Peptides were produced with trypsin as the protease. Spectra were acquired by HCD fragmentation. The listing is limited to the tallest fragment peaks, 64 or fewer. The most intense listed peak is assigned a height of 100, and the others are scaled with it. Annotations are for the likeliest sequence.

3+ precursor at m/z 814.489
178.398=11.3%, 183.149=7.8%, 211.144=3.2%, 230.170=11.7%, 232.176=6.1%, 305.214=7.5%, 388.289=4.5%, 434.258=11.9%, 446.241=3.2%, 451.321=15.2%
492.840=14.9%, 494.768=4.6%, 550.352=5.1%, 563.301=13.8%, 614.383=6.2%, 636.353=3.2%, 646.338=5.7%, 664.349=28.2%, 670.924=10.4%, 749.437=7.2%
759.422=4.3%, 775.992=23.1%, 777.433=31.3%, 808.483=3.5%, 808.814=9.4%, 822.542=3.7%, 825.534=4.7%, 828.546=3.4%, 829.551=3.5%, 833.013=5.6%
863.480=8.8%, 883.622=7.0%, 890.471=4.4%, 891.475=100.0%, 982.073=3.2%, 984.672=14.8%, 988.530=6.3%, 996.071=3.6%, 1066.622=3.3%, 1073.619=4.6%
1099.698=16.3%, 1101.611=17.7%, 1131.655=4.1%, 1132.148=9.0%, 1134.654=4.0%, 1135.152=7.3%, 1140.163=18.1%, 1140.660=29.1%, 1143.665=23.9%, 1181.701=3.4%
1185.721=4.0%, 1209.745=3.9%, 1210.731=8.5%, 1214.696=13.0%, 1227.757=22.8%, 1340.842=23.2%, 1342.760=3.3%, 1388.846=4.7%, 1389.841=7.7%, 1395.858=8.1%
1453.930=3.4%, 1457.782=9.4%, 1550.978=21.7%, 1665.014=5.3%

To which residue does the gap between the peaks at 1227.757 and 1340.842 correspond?
The separation is 113.085, consistent with leucine or isoleucine (L/I) at residue mass 113.084.

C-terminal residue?
Lysine, K.

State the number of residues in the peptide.
Residues: 13.

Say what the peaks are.
451.321 y1; 883.622 y2; 984.672 y3; 492.840 y3++; 1099.698 y4; 550.352 y4++; 1227.757 y5; 614.383 y5++; 1340.842 y6; 670.924 y6++; 1453.930 y7; 1550.978 y8; 775.992 y8++; 1665.014 y9; 833.013 y9++; 434.258 b1; 563.301 b2; 664.349 b3; 777.433 b4; 891.475 b5; 988.530 b6; 1101.611 b7; 1214.696 b8; 1342.760 b9; 1457.782 b10; 996.071 b12++; 1209.745 y5-H2O; 1210.731 y5-NH3; 646.338 b3-H2O; 759.422 b4-H2O; 636.353 a3; 749.437 a4; 863.480 a5; 1073.619 a7; 808.483 p-H2O+++; 808.814 p-NH3+++; 183.149 int(PI-CO); 211.144 int(PI); 305.214 intact tag

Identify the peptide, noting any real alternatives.
(tmtpro)-EETLNPIIQDTK(tmtpro)K(tmtpro)
Assignment confidence: confident

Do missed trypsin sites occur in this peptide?
1 altogether: after K12.

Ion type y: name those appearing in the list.
y1, y2, y3, y4, y5, y6, y7, y8 and y9.

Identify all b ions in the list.
b1, b2, b3, b4, b5, b6, b7, b8, b9, b10 and b12.